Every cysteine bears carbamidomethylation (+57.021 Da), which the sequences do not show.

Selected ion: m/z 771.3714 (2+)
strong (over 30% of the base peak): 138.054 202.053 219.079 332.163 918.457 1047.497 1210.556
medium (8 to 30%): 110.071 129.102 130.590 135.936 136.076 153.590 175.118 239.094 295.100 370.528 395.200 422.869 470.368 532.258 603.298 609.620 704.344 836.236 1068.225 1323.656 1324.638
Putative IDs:
#1 AM(ox)LYETLTAHGYR (0.99)
Modifications: oxidation on M2; Chemical formula: C68H104N18O21S; Monoisotopic mass: 1540.7344 Da; Precursor error: -4.0 ppm; Explained intensity: 38%; Bonds covered: 7 of 12; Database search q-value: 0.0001; Protein: Response regulatory domain-containing protein (NITMOv2_3912, A0A0K2GH57); Species: Nitrospira moscoviensis
Ion assignments:
110.071 H immonium
136.076 Y immonium
175.118 y1
219.079 b2
332.163 b3
395.200 y3
532.258 y4
603.298 y5
704.344 y6
1323.656 y11

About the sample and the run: The biological material was derived from Nitrospira moscoviensis. Experimental condition: run type: fraction series; strain: M-1; genome: NZ_CP011801.1; material: cells; medium: NOB mineral salts medium with nitrite; setting: membrane bioreactor, steady state; extract: soluble protein fraction, high pH reversed-phase fractionated; fraction: high pH fraction 4. The protein sample was treated with trypsin for digestion. Tandem mass spectra were obtained on Q Exactive.